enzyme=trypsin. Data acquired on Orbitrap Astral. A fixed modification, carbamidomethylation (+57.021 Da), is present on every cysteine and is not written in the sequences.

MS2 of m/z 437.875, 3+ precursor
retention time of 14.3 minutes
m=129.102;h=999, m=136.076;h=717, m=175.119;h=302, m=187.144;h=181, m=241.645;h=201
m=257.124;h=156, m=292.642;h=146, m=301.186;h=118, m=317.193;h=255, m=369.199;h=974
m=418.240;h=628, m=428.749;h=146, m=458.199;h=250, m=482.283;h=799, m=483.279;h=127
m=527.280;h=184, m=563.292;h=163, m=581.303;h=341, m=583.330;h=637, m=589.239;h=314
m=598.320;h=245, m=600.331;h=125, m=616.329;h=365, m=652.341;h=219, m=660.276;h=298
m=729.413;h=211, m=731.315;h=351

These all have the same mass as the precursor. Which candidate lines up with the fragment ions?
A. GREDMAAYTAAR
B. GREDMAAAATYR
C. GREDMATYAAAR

Answer: A

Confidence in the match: near certain
Annotation:
175.119	y1 +R
317.193	y3 +AA
418.240	y4 +T
581.303	y5 +Y
652.341	y6 +A
458.199	b4
589.239	b5 +M
660.276	b6 +A
731.315	b7 +A
563.292	y5-H2O
136.076	Imm-Y